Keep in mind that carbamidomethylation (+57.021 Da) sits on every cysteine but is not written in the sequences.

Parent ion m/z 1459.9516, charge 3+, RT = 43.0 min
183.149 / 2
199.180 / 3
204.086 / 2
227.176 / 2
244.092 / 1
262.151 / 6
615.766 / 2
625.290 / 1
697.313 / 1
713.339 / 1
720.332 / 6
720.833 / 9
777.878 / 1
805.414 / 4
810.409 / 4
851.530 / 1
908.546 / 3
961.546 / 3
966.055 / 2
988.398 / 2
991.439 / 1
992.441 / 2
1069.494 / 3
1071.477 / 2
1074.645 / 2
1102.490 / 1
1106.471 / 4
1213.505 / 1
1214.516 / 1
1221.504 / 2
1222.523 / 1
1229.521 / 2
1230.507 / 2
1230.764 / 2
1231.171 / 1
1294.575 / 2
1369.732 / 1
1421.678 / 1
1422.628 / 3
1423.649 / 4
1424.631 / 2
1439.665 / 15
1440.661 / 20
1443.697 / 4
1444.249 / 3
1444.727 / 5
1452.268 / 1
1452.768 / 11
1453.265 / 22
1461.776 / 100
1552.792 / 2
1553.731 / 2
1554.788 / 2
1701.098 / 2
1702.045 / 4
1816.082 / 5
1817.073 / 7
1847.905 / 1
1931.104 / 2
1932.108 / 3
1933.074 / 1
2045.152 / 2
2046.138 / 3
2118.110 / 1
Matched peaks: {"y13+ 13C": 1440.661, "y13+": 1439.665, "y13++ 13C": 720.833, "y13++": 720.332, "y7+": 810.409, "a2+": 199.180, "y10+": 1069.494, "y13-NH3+": 1422.628, "y11+": 1229.521, "b8+": 988.398, "b10+": 1230.507, "b2+": 227.176, "b6+": 713.339, "y5+": 625.290, "b10-NH3+ 13C": 1214.516, "b10-NH3+": 1213.505}
Assignment: ILQDNECDIECLQYSEMCTMEYIPLCGSDGKNYSNK, probability 90%
PTMs: only the fixed ones
Mass error: -0.5 ppm
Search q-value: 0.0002

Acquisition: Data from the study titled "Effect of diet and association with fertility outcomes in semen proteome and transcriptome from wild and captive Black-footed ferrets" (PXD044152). Organism: Mustela nigripes. Experimental condition: material: semen (pooled by diet group); method: C18 nanoLC 60 min, Orbitrap Exploris 480, data-dependent acquisition. Digestion enzyme: trypsin.